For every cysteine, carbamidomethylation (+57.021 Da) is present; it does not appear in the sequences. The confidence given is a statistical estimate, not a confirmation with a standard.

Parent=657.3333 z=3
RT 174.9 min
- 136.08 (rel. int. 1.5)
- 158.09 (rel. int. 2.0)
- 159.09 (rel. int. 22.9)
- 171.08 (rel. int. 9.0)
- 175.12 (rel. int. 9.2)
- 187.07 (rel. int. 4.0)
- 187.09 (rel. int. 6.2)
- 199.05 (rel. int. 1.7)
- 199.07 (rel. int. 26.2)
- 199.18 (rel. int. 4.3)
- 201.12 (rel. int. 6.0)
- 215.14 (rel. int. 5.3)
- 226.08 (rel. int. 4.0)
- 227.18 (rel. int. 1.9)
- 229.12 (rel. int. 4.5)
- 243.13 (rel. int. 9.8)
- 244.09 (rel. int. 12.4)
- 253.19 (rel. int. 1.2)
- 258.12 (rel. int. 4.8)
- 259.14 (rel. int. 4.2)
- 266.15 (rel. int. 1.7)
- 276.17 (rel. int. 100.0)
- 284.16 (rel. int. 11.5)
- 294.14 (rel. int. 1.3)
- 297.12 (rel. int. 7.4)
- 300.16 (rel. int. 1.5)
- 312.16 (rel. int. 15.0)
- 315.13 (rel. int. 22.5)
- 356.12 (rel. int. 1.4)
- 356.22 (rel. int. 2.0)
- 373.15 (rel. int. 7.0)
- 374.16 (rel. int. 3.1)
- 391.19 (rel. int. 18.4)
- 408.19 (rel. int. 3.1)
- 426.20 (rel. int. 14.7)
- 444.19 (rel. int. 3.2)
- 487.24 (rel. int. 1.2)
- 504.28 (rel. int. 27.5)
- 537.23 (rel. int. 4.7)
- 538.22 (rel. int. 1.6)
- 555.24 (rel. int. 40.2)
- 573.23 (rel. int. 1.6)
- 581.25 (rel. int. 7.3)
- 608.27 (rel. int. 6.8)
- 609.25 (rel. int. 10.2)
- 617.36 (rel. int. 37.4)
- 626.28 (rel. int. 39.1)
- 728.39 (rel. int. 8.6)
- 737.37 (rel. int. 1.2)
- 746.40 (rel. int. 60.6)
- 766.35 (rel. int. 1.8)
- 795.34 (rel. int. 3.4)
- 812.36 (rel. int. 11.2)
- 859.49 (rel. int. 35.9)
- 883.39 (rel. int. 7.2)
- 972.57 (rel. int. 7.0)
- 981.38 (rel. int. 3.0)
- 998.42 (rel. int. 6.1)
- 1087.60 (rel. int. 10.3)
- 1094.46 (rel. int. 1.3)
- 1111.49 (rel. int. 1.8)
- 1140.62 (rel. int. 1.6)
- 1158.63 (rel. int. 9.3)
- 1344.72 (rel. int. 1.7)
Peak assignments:
  175.12 y1 +R
  276.17 y2 +T
  391.19 y3 +D
  504.28 y4 +I
  617.36 y5 +L
  746.40 y6 +E
  859.49 y7 +L
  972.57 y8 +L
  1087.60 y9 +D
  1158.63 y10 +A
  1344.72 y11 +W
  199.07 b2 +(+26)-DG
  312.16 b3 +L
  426.20 b4 +N
  555.24 b5 +E
  626.28 b6 +A
  812.36 b7 +W
  883.39 b8 +A
  998.42 b9 +D
  158.09 y1-17
  259.14 y2-17
  374.16 y3-17
  728.39 y6-18
  1140.62 y10-18
  294.14 b3-18
  408.19 b4-18
  537.23 b5-18
  538.22 b5-17
  608.27 b6-18
  609.25 b6-17
  171.08 a2
  284.16 a3
  187.07 internal AD
  199.18 internal LL-28
  201.12 internal DL-28
  215.14 internal LE-28
  226.08 internal NE-18
  227.18 internal LL
  229.12 internal DL
  243.13 internal LE
  244.09 internal NE
  258.12 internal AW
  297.12 internal NEA-18
  300.16 internal ADL
  315.13 internal NEA
  356.22 internal LLE
  373.15 internal WAD
  444.19 internal AWAD
  159.09 imm W
Call: (+26)-DGLNEAWADLLELIDTR (85%)
Mods: an acetaldehyde adduct on the N-terminus
Theoretical neutral mass: 1968.9793 Da
Error: -0.6 ppm
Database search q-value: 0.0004
Source protein: Spectrin beta chain, non-erythrocytic 1 (Sptbn1, Q62261)
Protein positions: 1781-1797
Taxon: Mus musculus
Precursor neutral mass: 1968.978 Da

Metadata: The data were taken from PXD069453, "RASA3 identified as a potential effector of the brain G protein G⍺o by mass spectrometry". Taxon: Mus musculus. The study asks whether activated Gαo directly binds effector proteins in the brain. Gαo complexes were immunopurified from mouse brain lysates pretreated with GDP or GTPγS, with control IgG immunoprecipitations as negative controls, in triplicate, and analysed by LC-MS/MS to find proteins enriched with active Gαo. Sample conditions: material: whole brain lysate immunoprecipitate; treatment: anti-Gαo IP, GDP; dose: 100 µM nucleotide; extract: gel plug in-gel tryptic digest. Enzyme used for proteolysis: trypsin. Analysis was carried out on Q Exactive Plus.